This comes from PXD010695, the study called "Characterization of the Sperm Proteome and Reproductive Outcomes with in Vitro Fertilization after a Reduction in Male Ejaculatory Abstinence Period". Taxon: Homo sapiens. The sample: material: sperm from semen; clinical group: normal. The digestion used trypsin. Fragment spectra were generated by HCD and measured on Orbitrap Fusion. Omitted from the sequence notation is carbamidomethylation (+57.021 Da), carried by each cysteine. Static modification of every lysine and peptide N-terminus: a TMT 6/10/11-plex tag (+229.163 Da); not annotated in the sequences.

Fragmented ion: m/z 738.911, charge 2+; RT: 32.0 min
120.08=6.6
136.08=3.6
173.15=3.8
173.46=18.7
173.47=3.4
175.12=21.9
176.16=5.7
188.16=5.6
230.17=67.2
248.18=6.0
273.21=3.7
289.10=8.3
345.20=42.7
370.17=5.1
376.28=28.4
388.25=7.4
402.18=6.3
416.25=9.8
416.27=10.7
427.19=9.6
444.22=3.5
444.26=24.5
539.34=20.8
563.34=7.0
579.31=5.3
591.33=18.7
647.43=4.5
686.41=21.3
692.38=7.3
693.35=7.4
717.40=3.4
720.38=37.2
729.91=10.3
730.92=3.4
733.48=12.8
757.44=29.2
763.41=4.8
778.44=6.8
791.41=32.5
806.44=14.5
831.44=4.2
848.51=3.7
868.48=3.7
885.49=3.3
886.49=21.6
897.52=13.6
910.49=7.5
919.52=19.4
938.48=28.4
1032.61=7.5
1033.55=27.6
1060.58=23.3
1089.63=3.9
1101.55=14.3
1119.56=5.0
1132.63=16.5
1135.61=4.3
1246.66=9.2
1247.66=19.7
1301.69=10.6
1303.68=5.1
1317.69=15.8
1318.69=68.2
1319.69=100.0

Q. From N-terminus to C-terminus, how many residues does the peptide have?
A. Residue count: 8.

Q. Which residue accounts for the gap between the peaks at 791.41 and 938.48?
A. The observed gap, 147.07, agrees with the residue mass of phenylalanine (F), 147.07.

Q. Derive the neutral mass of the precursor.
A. 1475.807 Da. Working: subtract the proton mass 1.00728 from the m/z, then multiply by 2.

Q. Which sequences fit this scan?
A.
1. DVFEAFYK: confident

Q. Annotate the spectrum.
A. F immonium at 120.08 | Y immonium at 136.08 | cleaved tag at 230.17 | b1 at 345.20 | y1 at 376.28 | a2 at 416.27 | b2 at 444.26 | y2 at 539.34 | a3 at 563.34 | b3 at 591.33 | y3 at 686.41 | a4 at 692.38 | b4 at 720.38 | p-H2O 2+ at 729.91 | y4 at 757.44 | a5 at 763.41 | b5 at 791.41 | y5-H2O at 868.48 | y5 at 886.49 | a6 at 910.49 | b6 at 938.48 | y6 at 1033.55 | b7 at 1101.55 | y7 at 1132.63

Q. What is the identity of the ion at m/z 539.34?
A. m/z 539.34 is identified as y2, representing the last 2 residues (YK), charge 1+.

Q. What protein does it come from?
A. Cullin-4A (CUL4A, Q13619), residues 447 to 454; it is shared, with other genes numbering 1.